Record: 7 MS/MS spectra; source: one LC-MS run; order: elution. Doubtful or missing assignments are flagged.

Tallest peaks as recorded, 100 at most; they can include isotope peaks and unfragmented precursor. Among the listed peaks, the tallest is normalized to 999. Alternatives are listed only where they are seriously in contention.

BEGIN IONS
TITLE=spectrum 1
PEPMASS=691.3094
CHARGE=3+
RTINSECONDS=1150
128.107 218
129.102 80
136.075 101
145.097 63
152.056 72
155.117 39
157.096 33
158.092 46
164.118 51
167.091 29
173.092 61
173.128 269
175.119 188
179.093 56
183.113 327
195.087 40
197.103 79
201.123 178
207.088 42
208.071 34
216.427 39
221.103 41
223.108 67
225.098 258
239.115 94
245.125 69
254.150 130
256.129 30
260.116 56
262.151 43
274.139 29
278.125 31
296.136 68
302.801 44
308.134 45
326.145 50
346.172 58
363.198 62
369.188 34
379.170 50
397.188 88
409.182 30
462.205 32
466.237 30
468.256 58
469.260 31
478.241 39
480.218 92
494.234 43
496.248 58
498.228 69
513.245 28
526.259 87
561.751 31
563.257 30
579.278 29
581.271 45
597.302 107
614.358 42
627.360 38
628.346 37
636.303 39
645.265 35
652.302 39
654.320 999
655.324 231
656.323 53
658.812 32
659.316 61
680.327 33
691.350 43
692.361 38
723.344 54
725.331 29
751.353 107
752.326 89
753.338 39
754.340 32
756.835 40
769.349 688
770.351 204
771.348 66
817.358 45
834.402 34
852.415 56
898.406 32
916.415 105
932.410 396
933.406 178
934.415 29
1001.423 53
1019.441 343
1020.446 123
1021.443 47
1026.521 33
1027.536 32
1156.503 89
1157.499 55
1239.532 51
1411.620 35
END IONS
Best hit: VTASHTTAM[Oxidation]HSYN[Deamidated]GAYTSR
Probability correct: 99%
Matched intensity: 75%
What each peak is:
m/z 136.075: Imm-Y
m/z 145.097: internal TA-CO
m/z 158.092: y_1-NH3
m/z 173.092: internal TA
m/z 173.128: a_2
m/z 175.119: y_1
m/z 183.113: b_2-H2O
m/z 197.103: internal SH-CO
m/z 201.123: b_2
m/z 207.088: internal SH-H2O
m/z 221.103: internal HT-H2O
m/z 225.098: internal SH
m/z 239.115: internal HT
m/z 245.125: y_2-NH3
m/z 254.150: b_3-H2O
m/z 256.129: internal TTA-H2O
m/z 262.151: y_2
m/z 274.139: internal TTA
m/z 278.125: internal ASH-H2O
m/z 296.136: internal ASH
m/z 308.134: internal SHT-H2O
m/z 326.145: internal SHT
m/z 346.172: y_3-NH3
m/z 363.198: y_3
m/z 468.256: a_5
m/z 469.260: a_5 isotope
m/z 478.241: b_5-H2O
m/z 496.248: b_5
m/z 526.259: y_4
m/z 561.751: b_11-H2O++
m/z 597.302: b_6
m/z 636.303: y_6-H2O
m/z 654.320: y_6
m/z 655.324: y_6 isotope
m/z 656.323: y_6 2nd isotope
m/z 680.327: b_7-H2O
m/z 752.326: y_7-NH3
m/z 769.349: y_7
m/z 770.351: y_7 isotope
m/z 771.348: y_7 2nd isotope
m/z 852.415: b_9-CH4SO
m/z 898.406: b_9-H2O
m/z 916.415: b_9
m/z 932.410: y_8
m/z 933.406: y_8 isotope
m/z 934.415: y_8 2nd isotope
m/z 1001.423: y_9-H2O
m/z 1019.441: y_9
m/z 1020.446: y_9 isotope
m/z 1021.443: y_9 2nd isotope
m/z 1156.503: y_10
m/z 1157.499: y_10 isotope
m/z 1239.532: y_11-CH4SO
m/z 1411.620: y_13-CH4SO

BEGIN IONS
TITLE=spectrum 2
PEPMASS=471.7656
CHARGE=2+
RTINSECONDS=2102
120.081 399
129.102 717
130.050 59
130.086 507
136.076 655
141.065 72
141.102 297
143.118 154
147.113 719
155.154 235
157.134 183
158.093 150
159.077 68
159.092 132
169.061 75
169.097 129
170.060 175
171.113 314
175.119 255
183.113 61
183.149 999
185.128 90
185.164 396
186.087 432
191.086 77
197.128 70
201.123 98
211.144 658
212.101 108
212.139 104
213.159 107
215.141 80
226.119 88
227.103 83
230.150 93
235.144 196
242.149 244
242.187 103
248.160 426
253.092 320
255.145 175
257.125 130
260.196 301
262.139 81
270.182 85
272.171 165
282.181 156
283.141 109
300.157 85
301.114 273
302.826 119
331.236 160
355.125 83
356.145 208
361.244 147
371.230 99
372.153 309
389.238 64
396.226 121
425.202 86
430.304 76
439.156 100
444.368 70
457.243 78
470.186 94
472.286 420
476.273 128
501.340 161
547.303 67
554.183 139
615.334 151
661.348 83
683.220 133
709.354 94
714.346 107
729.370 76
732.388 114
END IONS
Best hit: [Delta:H(2)C(2)]-IAANADITK
Probability correct: 90%
Matched intensity: 38%
What each peak is:
m/z 129.102: y_1-H2O
m/z 130.086: y_1-NH3
m/z 147.113: y_1
m/z 183.149: a_2
m/z 211.144: b_2
m/z 230.150: y_2-H2O
m/z 248.160: y_2
m/z 257.125: internal AAN
m/z 282.181: b_3
m/z 300.157: internal ADI
m/z 301.114: internal NAD
m/z 361.244: y_3
m/z 372.153: internal ANAD
m/z 396.226: b_4
m/z 476.273: y_4
m/z 547.303: y_5
m/z 661.348: y_6
m/z 732.388: y_7

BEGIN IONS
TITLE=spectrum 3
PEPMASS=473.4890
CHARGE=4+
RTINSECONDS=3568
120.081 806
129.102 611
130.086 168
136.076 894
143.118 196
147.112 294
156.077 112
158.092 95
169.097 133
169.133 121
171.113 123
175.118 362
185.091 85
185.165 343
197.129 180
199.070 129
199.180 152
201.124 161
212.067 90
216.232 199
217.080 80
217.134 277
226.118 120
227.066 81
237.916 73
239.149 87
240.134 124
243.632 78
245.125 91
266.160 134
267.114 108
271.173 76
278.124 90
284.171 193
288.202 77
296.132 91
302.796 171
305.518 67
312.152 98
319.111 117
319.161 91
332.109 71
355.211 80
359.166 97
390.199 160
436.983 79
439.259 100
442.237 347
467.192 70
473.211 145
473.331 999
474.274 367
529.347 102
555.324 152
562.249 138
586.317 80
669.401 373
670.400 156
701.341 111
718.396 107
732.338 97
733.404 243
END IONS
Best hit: KQLSEDPFNNYLSAHK
Probability correct: 99%
Matched intensity: 39%
What each peak is:
m/z 120.081: b_2-H2O++
m/z 129.102: y_1-H2O
m/z 130.086: y_1-NH3
m/z 136.076: Imm-Y
m/z 147.112: y_1
m/z 239.149: b_2-H2O
m/z 240.134: y_6+++
m/z 266.160: y_2-H2O
m/z 284.171: y_2
m/z 332.109: internal SED
m/z 355.211: y_3
m/z 439.259: b_4-H2O
m/z 442.237: y_4
m/z 473.211: internal PFNN
m/z 555.324: y_5
m/z 586.317: b_5
m/z 701.341: b_6
m/z 718.396: y_6

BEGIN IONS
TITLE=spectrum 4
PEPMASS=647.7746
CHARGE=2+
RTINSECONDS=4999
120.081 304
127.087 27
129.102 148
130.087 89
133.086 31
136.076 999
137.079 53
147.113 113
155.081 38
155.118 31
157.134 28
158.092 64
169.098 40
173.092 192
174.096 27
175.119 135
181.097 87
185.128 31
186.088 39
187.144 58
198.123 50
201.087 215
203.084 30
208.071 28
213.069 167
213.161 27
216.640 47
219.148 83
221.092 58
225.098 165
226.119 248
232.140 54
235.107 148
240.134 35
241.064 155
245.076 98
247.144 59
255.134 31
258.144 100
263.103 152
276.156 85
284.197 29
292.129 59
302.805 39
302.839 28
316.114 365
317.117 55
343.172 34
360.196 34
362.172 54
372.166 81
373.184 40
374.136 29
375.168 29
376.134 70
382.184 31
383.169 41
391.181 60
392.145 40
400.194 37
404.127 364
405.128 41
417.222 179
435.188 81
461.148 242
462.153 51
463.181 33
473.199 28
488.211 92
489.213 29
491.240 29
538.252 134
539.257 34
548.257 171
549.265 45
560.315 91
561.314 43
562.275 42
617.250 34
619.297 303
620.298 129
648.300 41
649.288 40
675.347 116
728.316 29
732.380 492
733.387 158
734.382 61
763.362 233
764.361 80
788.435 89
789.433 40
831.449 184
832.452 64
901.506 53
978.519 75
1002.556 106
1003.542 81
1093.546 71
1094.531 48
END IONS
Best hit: C[Pyro-carbamidomethyl]PYGAPQFDEK
Probability correct: 75%
Also possible: anything else (25%)
What each peak is:
m/z 120.081: Imm-F
m/z 129.102: y_1-H2O
m/z 130.087: y_1-NH3
m/z 136.076: Imm-Y
m/z 137.079: Imm-Y isotope
m/z 147.113: y_1
m/z 213.069: a_2
m/z 226.119: internal GAP
m/z 241.064: b_2
m/z 258.144: y_2-H2O
m/z 276.156: y_2
m/z 292.129: internal YGA
m/z 373.184: internal PQF
m/z 374.136: internal FDE-H2O
m/z 376.134: a_3
m/z 382.184: y_6++
m/z 391.181: y_3
m/z 392.145: internal FDE
m/z 404.127: b_3
m/z 405.128: b_3 isotope
m/z 461.148: b_4
m/z 462.153: b_4 isotope
m/z 488.211: internal PQFD
m/z 489.213: internal PQFD isotope
m/z 538.252: y_4
m/z 539.257: y_4 isotope
m/z 763.362: y_6
m/z 764.361: y_6 isotope

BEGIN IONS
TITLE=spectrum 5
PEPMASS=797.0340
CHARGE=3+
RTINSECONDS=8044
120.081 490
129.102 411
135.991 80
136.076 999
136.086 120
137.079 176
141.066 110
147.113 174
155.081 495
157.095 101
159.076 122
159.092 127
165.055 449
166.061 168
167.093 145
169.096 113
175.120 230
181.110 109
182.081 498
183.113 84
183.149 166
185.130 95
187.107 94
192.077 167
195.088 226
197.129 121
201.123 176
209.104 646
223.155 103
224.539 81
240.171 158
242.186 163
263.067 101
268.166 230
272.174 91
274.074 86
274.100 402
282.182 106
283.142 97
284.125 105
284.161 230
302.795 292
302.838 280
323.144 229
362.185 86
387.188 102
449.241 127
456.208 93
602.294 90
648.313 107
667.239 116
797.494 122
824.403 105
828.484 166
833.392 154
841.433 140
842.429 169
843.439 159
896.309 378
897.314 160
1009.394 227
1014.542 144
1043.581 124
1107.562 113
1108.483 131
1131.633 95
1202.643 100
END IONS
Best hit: AHNDNDGGDLVYFQGHISPGIY
Probability correct: 90%
Matched intensity: 36%
What each peak is:
m/z 120.081: Imm-F
m/z 136.076: Imm-Y
m/z 137.079: Imm-Y isotope
m/z 181.110: a_2
m/z 182.081: y_1
m/z 209.104: b_2
m/z 268.166: internal PGI
m/z 323.144: b_3
m/z 449.241: y_4
m/z 667.239: b_6
m/z 824.403: y_15-H2O++
m/z 896.309: b_9
m/z 897.314: b_9 isotope
m/z 1009.394: b_10
m/z 1108.483: b_11

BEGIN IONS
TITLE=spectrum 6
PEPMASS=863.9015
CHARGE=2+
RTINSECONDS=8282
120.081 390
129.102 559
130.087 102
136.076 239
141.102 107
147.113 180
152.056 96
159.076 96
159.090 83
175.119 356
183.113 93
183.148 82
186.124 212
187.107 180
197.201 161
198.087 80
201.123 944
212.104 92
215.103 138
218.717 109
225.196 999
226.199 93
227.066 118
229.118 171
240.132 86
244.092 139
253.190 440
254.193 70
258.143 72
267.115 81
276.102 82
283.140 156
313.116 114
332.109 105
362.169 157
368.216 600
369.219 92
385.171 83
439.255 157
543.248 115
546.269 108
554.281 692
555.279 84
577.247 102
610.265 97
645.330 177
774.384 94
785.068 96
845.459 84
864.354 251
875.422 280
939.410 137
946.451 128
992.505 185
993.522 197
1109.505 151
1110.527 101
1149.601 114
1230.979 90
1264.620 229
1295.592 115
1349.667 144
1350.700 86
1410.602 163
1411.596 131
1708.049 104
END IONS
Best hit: [Delta:H(2)C(2)]-ILDADYATEVSNM[Oxidation]SR
Probability correct: 90%
Matched intensity: 40%
What each peak is:
m/z 136.076: Imm-Y
m/z 175.119: y_1
m/z 225.196: a_2
m/z 226.199: a_2 isotope
m/z 253.190: b_2
m/z 254.193: b_2 isotope
m/z 368.216: b_3
m/z 369.219: b_3 isotope
m/z 439.255: b_4
m/z 554.281: b_5
m/z 555.279: b_5 isotope
m/z 610.265: y_5
m/z 645.330: y_6-CH4SO
m/z 875.422: y_8-CH4SO
m/z 939.410: y_8
m/z 946.451: y_9-CH4SO
m/z 1410.602: y_13-CH4SO
m/z 1411.596: y_13-CH4SO isotope

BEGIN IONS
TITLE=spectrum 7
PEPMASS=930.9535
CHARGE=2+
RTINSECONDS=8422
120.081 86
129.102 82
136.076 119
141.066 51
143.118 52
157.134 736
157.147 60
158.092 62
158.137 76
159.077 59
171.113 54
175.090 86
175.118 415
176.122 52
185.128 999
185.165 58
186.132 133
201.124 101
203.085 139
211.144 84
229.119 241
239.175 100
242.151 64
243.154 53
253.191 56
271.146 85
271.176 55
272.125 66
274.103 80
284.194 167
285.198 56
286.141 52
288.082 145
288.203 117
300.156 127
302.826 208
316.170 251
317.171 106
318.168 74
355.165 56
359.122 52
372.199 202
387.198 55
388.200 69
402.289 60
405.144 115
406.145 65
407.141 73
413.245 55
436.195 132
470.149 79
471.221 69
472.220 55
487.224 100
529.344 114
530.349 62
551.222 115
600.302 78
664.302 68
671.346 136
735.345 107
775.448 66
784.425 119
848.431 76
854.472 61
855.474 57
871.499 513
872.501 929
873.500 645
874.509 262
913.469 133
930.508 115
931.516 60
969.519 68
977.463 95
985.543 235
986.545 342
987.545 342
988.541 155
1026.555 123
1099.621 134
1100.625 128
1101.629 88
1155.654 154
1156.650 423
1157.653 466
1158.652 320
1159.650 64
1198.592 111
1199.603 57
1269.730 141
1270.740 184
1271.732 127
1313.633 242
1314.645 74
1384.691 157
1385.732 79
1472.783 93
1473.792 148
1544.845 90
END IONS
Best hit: ALVEAN[Deamidated]GDIELAIDNM[Oxidation]R
Probability correct: 90%
Matched intensity: 32%
What each peak is:
m/z 157.134: a_2
m/z 158.092: y_1-NH3
m/z 158.137: a_2 isotope
m/z 175.118: y_1
m/z 176.122: y_1 isotope
m/z 185.128: b_2
m/z 186.132: b_2 isotope
m/z 284.194: b_3
m/z 285.198: b_3 isotope
m/z 286.141: internal GDI
m/z 288.082: internal N[Deamidated]GD
m/z 300.156: internal VEA
m/z 372.199: y_3-CH4SO
m/z 413.245: b_4
m/z 436.195: y_3
m/z 487.224: y_4-CH4SO
m/z 551.222: y_4
m/z 664.302: y_5
m/z 671.346: y_6-CH4SO
m/z 735.345: y_6
m/z 784.425: y_7-CH4SO
m/z 848.431: y_7
m/z 913.469: y_8-CH4SO
m/z 977.463: y_8
m/z 1026.555: y_9-CH4SO
m/z 1313.633: y_12-CH4SO
m/z 1314.645: y_12-CH4SO isotope

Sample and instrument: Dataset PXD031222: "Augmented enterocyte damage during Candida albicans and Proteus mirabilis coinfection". The study's record names Candida albicans and Proteus mirabilis HI4320. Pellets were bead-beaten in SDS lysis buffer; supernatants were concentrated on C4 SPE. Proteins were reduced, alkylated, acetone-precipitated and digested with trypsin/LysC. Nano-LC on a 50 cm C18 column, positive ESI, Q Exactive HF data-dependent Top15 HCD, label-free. The sample: strain: HI4320; medium: KBM cell culture medium; treatment: none (unconditioned medium); time: 5 h. Proteolysis: trypsin. The mass spectrometer was Q Exactive HF.